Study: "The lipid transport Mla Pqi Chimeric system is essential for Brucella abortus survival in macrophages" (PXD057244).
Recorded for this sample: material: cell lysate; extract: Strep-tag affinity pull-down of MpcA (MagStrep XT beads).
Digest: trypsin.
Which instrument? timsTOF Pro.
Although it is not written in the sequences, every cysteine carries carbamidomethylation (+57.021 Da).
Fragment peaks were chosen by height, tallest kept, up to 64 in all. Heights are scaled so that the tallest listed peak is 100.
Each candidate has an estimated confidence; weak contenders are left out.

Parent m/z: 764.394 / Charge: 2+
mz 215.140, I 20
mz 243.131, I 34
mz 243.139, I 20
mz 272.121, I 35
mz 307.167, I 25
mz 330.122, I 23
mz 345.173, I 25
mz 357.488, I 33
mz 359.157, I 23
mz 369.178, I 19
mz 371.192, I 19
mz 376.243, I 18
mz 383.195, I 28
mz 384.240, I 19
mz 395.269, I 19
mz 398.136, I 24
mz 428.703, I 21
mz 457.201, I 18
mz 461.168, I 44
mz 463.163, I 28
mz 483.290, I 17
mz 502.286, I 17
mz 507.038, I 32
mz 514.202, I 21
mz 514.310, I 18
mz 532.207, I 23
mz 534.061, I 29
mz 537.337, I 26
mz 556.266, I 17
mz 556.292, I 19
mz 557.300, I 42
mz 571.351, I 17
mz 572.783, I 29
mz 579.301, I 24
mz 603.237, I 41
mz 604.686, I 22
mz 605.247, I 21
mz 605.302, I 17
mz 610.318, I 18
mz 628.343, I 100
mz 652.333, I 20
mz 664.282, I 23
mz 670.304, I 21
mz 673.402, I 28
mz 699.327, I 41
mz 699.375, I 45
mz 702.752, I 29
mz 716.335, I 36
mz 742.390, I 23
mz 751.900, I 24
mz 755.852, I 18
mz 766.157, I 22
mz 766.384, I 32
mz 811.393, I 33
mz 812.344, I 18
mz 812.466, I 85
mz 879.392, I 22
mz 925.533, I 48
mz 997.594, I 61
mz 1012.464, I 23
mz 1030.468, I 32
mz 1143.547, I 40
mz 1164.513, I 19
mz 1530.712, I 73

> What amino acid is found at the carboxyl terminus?
R, arginine.

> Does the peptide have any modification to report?
None to report.

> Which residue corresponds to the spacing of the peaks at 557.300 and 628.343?
Observed 71.043, residue mass 71.037, matched to alanine (A).

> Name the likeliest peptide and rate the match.
EEMAAALIAAGVPER
P(correct): 0.99
Not ruled out: nothing close

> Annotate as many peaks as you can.
y5 557.300 | y6 628.343 | y7 699.375 | y8 812.466 | y9 925.533 | b4 461.168 | b5 532.207 | b6 603.237 | b7 716.335 | b5-H2O 514.202 | b8-H2O 811.393

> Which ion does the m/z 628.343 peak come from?
For m/z 628.343, the assignment is y6: the last 6 residues (AGVPER), charge 1+.